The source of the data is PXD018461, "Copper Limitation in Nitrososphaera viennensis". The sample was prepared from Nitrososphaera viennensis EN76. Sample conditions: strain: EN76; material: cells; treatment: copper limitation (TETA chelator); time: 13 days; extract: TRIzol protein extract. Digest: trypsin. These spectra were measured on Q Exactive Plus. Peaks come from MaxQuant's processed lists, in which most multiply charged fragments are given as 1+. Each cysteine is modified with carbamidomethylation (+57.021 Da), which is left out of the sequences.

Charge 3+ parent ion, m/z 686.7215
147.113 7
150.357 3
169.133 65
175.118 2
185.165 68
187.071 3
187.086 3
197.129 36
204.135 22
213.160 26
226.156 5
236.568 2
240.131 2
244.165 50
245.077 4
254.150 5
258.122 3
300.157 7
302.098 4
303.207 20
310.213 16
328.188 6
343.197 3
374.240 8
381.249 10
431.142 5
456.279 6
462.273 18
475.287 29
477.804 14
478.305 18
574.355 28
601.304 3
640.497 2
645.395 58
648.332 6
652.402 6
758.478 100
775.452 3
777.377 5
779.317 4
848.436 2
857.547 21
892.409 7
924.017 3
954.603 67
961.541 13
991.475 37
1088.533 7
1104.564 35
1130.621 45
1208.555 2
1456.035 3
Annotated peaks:
147.113: y1
169.133: int. PV-CO
185.165: a2
187.071: int. EG
197.129: int. PV
204.135: y2
213.160: b2
245.077: int. DE
302.098: int. DEG
303.207: y3
310.213: int. IPV
328.188: b3
343.197: int. AVTA
374.240: y4
381.249: int. PVLA
431.142: int. DEGE
462.273: int. KYGI
475.287: y5
477.804: y10++
574.355: y6
601.304: b11++
645.395: y7
758.478: y8
857.547: y9
954.603: y10
991.475: b9
1104.564: b10
Putative peptide: LVDEGEKYGIPVLAVTAVGK
Reliability: firm
Alternative assignments: none found
PTMs: none
Formula: C94H156N22O29
Theoretical neutral mass: 2057.1409 Da
Precursor error: +0.9 ppm
Share of listed intensity explained: 77%
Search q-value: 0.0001
Protein match: Putative aldolase LsrF (lsrF, A0A060HEH8)
Protein positions: 129-148
Protein's organism: Nitrososphaera viennensis
Observed mass: 2057.143 Da
Order taken from the database: L1-V2, E4-G9